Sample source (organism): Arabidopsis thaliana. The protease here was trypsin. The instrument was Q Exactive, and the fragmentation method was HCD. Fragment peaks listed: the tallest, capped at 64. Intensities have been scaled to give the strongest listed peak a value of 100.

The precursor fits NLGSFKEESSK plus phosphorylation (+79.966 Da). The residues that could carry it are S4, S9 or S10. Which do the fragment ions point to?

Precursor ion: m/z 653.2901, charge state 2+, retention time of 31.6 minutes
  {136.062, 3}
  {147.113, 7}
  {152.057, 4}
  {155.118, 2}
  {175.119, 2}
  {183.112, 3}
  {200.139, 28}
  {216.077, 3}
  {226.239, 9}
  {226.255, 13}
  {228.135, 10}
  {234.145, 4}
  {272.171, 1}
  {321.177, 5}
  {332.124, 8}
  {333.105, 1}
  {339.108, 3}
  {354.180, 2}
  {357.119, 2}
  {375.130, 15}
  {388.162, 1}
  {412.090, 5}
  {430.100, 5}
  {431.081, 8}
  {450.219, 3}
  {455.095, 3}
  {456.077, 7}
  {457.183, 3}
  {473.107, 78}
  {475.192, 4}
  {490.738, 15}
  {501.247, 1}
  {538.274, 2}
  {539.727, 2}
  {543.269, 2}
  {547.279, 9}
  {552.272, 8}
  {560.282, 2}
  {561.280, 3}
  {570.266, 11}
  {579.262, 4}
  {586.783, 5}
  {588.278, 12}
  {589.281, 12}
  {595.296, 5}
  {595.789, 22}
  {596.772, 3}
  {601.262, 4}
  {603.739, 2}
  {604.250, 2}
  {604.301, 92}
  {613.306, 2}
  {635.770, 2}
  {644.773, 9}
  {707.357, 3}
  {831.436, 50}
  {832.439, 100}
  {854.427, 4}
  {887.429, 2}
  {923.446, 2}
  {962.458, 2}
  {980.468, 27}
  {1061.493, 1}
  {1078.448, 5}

The modification is on S4: NLGS(+79.97)FKEESSK. The ion evidence from y3 at 321.177, y5 at 579.262 and y7 at 854.427 matches a modified S4 and not a modification on S9. It is S4, and not S10, that fits y2 at 234.145, y3 at 321.177 and y5 at 579.262.

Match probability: 0.99
Assigned peaks:
147.113 → y1
200.139 → a2
228.135 → b2
234.145 → y2
321.177 → y3
354.180 → y6++
450.219 → y4
490.738 → y9-H3PO4++
501.247 → b5-H3PO4
539.727 → y9++
547.279 → y10-H3PO4++
579.262 → y5
604.301 → precursor-H3PO4++
644.773 → precursor-NH3++
707.357 → y6
854.427 → y7
887.429 → b8-H3PO4
923.446 → y8-H3PO4
980.468 → y9-H3PO4
1061.493 → b10-H3PO4
1078.448 → y9